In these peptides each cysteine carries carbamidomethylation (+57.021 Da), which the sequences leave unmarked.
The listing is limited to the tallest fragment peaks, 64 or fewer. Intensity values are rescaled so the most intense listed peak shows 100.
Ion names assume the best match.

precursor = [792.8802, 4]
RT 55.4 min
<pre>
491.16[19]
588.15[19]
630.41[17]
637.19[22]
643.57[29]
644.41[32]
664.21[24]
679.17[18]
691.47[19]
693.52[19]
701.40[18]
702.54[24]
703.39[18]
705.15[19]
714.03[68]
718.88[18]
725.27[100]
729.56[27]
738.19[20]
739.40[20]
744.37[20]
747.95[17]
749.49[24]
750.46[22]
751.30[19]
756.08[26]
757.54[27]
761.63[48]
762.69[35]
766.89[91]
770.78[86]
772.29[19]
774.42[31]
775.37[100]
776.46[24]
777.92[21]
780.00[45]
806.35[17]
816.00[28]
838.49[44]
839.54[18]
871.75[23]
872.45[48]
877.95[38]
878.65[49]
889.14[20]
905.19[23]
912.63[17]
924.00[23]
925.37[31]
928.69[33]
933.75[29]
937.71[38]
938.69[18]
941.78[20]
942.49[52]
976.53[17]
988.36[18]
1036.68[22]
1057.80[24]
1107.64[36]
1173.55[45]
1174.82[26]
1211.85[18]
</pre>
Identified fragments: 491.16 (y4); 725.27 (y6); 838.49 (y7); 937.71 (y8); 1036.68 (y9); 714.03 (y13++); 770.78 (y14++); 877.95 (y16++); 775.37 (b6); 1173.55 (b9); 776.46 (b6 isotope); 839.54 (y7 isotope); 938.69 (y8 isotope)
Call: (-17.03)-QLYEEEIRELQSQISDTSVVLSM(+15.99)DNSR (0.90)
Modifications: cyclisation to pyroglutamate on the N-terminus and oxidation on M23
Error: -0.4 ppm
Explained intensity: 31%
Backbone bonds with an ion: 10 of 26
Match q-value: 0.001
Observed mass: 3167.492 Da

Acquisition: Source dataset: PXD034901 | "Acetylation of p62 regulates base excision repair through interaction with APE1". Species sampled: Homo sapiens. Sample conditions: material: cells; genotype: Flag-p62 K264Q (acetylation-mimic) expression; treatment: pull-down bait Flag-p62-K264Q; extract: Flag-M2 affinity purification. Protease for the digest: trypsin. Data were collected with CID fragmentation on LTQ Orbitrap Elite. Fragment masses are of low resolution, good to about 0.5 m/z.